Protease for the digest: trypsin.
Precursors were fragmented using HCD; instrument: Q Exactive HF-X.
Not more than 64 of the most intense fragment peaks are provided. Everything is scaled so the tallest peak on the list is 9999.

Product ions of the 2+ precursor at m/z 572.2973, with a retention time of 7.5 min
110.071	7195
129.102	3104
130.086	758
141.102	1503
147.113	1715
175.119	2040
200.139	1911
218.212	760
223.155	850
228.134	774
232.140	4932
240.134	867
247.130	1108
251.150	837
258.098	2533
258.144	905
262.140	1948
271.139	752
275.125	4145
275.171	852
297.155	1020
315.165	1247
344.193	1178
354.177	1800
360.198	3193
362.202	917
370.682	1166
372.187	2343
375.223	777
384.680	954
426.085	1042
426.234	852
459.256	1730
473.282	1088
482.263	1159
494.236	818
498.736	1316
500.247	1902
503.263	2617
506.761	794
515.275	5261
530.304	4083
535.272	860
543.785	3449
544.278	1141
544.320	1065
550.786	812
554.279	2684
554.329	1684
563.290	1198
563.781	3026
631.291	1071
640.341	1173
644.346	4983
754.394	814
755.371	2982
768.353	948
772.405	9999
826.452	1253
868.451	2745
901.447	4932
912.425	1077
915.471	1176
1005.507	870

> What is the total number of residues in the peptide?
A total of 9 residues.

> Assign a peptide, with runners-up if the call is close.
K(gg)EQNGLQGR, probability 99%

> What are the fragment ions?
y7 at 772.41; y6 at 644.35; y2 at 232.14; y8 at 901.45; y5 at 530.30; y3 at 360.20; precursor-NH3^2 at 563.78; y7-NH3 at 755.37; b2 at 372.19; y1 at 175.12; b3 at 500.25; b2-H2O at 354.18; precursor-H2O^2 at 563.29; a2 at 344.19; y4 at 473.28

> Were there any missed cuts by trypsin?
Missed cleavages: none.

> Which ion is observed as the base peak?
m/z 772.405 is labelled y7, which refers to the last 7 residues (QNGLQGR), charge 1+.